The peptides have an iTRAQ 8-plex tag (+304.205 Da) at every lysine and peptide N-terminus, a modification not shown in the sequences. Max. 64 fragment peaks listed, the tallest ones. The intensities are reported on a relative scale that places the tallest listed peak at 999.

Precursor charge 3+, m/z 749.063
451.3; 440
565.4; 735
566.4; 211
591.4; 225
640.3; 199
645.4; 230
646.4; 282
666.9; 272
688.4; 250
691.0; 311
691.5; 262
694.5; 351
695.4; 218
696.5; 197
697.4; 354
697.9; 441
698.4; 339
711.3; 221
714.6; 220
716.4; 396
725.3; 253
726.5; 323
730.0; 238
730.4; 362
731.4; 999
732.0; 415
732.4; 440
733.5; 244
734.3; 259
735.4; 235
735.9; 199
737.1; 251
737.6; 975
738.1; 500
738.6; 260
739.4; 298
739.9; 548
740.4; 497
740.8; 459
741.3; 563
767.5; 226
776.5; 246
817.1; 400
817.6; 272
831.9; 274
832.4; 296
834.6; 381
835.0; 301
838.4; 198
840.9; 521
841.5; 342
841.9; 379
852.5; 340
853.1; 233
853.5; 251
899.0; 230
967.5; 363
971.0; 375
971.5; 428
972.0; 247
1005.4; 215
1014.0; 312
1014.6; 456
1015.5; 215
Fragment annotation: no assignments
Leading candidate: no reliable match

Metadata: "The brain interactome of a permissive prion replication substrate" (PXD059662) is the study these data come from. The sample is from Mus musculus. Digestion was done with trypsin. Mass spectrometer: Orbitrap Fusion. Fragmentation method: CID. Low-resolution MS/MS; allow 0.5 m/z on fragment masses.